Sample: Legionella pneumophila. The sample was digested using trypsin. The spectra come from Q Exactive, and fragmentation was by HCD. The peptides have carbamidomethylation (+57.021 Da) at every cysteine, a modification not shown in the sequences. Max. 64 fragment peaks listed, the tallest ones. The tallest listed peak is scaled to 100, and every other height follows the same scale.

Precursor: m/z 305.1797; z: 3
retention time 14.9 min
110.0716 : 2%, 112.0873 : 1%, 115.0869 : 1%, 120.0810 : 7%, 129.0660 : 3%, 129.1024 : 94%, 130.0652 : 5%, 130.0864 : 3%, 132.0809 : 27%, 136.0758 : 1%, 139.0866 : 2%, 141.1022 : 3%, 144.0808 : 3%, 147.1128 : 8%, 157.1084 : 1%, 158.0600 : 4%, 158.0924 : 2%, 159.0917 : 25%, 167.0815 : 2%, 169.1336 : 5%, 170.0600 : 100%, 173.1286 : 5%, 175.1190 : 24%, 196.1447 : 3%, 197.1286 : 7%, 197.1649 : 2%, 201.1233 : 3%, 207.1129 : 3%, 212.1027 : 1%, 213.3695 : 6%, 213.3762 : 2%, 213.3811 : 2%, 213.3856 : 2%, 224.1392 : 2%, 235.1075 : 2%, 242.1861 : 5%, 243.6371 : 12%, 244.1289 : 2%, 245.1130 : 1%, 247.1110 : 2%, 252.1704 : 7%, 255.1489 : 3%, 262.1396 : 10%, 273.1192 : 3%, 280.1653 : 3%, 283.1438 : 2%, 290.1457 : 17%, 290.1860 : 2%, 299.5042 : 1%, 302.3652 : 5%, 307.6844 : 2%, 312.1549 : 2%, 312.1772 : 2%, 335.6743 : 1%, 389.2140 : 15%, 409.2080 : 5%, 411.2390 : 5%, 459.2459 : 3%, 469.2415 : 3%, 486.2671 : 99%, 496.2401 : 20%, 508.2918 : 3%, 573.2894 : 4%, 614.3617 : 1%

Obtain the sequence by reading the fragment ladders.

The neutral mass of the precursor (m/z 305.1797, 3+) is 912.517 Da.

y fragments, read from the C-terminus, starting with one water and one proton (19.018):
y1 175.1190: +156.1012 = R
y2 290.1457: +115.0267 = D
y3 389.2140: +99.0683 = V
y4 486.2671: +97.0531 = P
y5 614.3617: +128.0946 = K
Between the last y ion and the whole peptide (MH+): 299.16 = a gap that may be L/I + W (this step gives no order)

Combined: {299.16}KPVDR. These steps give only the mass of each gap.

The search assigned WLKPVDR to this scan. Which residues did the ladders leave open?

299.16 Da is WL, whose residues add up to 299.163.
Calculated mass 912.518 Da; observed 912.517 Da.

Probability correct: 99%
Peak annotations:
m/z 175.1190: y1
m/z 290.1457: y2
m/z 389.2140: y3
m/z 486.2671: y4
m/z 243.6371: y4++
m/z 614.3617: y5
m/z 307.6844: y5++
m/z 157.1084: y1-H2O
m/z 158.0924: y1-NH3
m/z 273.1192: y2-NH3
m/z 469.2415: y4-NH3
m/z 411.2390: b3-NH3
m/z 508.2918: b4-NH3
m/z 299.5042: prec-NH3+++
m/z 312.1549: internal PVD
m/z 112.0873: R-NH3 immonium
m/z 159.0917: W immonium